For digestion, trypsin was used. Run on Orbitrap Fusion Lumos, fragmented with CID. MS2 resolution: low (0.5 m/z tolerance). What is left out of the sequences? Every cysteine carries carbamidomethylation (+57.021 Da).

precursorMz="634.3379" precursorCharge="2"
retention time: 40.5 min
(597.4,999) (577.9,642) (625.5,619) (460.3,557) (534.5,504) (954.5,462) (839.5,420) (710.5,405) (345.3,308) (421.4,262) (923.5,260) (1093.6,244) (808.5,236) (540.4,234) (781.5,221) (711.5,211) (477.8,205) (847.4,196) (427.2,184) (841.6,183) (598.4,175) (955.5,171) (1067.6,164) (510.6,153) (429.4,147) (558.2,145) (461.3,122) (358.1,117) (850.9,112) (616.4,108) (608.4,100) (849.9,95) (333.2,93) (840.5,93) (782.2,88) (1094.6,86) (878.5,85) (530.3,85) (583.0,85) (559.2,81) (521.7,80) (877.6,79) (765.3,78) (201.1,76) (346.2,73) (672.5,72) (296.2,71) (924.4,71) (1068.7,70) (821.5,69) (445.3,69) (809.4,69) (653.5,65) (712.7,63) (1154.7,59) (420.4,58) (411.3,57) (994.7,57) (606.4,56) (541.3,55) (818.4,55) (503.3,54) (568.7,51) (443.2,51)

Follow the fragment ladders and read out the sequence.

Neutral precursor mass: 1266.661 Da, from m/z 634.3379 at charge 2+.

From the C-terminus, the y series, with water plus one proton (19.018) as its origin:
y? 345.3: +326.3 = maybe Y + Y
y? 460.3: +115.0 = D
y? 597.4: +137.1 = H
y? 710.5: +113.1 = L/I
y? 839.5: +129.0 = E
y? 954.5: +115.0 = D
y? 1067.6: +113.1 = L/I
y? 1154.7: +87.1 = S
Taking the last y ion from MH+ leaves 113.0 = L/I

b ladder, starting at 1.007 for a proton, read from the N-terminus:
b2 201.1: +200.1 = possibly A + E, or L/I + S, or T + V
b4 429.4: +228.3 = possibly D + L/I, or E + V, or M + P, or N + N
b5 558.2: +128.8 = E
b7 808.5: +250.3 = possibly H + L/I, or S + Y
b8 923.5: +115.0 = D
b10 1093.6: +170.1 = possibly A + V, or G + L/I
Difference between MH+ less water and the last b ion: 156.1 = R

These steps get as far as LSLDELHD[170.1 Da]R, leaving the gaps open. Any L could be I.

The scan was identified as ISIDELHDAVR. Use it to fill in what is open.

170.1 = AV (calculated 170.106)
The peptide's calculated mass is 1266.657 Da.

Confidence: 0.99
Fragment annotation: 201.1: b2, 296.2: b3-H2O, 345.3: y3, 411.3: b4-H2O, 420.4: y7++, 429.4: b4, 443.2: y4-NH3, 460.3: y4, 461.3: y4 isotope, 477.8: y8++, 530.3: a5, 534.5: y9++, 540.4: b5-H2O, 541.3: b5-H2O isotope, 558.2: b5, 577.9: y10++, 597.4: y5, 598.4: y5 isotope, 625.5: p-H2O++, 653.5: b6-H2O, 710.5: y6, 711.5: y6 isotope, 808.5: b7, 809.4: b7 isotope, 821.5: y7-H2O, 839.5: y7, 840.5: y7 isotope, 923.5: b8, 924.4: b8 isotope, 954.5: y8, 955.5: y8 isotope, 1067.6: y9, 1068.7: y9 isotope, 1093.6: b10, 1094.6: b10 isotope, 1154.7: y10